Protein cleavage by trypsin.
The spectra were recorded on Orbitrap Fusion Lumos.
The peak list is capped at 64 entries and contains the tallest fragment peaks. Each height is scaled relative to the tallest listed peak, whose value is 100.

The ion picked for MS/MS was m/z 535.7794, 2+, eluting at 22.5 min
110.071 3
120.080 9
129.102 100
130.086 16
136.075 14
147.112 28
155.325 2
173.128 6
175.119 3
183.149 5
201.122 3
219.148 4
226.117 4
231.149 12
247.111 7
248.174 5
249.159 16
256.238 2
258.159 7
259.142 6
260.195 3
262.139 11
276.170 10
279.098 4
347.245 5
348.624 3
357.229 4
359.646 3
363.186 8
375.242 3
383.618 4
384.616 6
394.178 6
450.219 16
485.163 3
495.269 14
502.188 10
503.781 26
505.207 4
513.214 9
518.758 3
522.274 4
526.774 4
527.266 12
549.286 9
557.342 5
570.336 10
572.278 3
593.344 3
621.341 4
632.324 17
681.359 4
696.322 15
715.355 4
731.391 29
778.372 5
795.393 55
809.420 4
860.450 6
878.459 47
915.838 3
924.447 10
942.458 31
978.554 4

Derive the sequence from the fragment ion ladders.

A neutral mass of 1069.544 Da follows from the precursor at m/z 535.7794 with charge 2+.

Here is the y series, read from the C-terminus and starting from water plus a proton (19.018):
y1 147.112: +128.094 = K
y2 262.139: +115.027 = D
y3 363.186: +101.047 = T
y4 450.219: +87.033 = S
y5 549.286: +99.067 = V
y6 696.322: +147.036 = M(+15.99)
y7 795.393: +99.071 = V
y8 942.458: +147.065 = F
Whole peptide (MH+) minus the last y ion: 128.09 = K

b ions read from the N-terminal end; the starting point is a proton (1.007):
b2 276.170: +275.163 = a gap consistent with F + K
b3 375.242: +99.072 = V
b4 522.274: +147.032 = M(+15.99)
b5 621.341: +99.067 = V
b7 809.420: +188.079 = a gap consistent with G + M, or S + T
b8 924.447: +115.027 = D
Gap between the last b ion and the whole peptide (MH+, less water): 128.09 = K

Spectrum assigned to KFVM[+15.9949]VSTDK (calc. 1069.548 Da).

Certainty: high, 99%
Fragment annotation: 120.08 -> F immonium, 129.10 -> y1-H2O, 130.09 -> y1-NH3, 147.11 -> y1, 247.11 -> internal-VM[+15.9949], 248.17 -> a2, 258.16 -> b2-H2O, 259.14 -> b2-NH3, 262.14 -> y2, 276.17 -> b2, 347.25 -> a3, 357.23 -> b3-H2O, 363.19 -> y3, 375.24 -> b3, 394.18 -> internal-FVM[+15.9949], 450.22 -> y4, 503.78 -> precursor-CH4SO(2+), 522.27 -> b4, 526.77 -> precursor-H2O(2+), 527.27 -> precursor-NH3(2+), 549.29 -> y5, 557.34 -> b5-CH4SO, 593.34 -> a5, 621.34 -> b5, 632.32 -> y6-CH4SO, 696.32 -> y6, 731.39 -> y7-CH4SO, 795.39 -> y7, 809.42 -> b7, 860.45 -> b8-CH4SO, 878.46 -> y8-CH4SO, 924.45 -> b8, 942.46 -> y8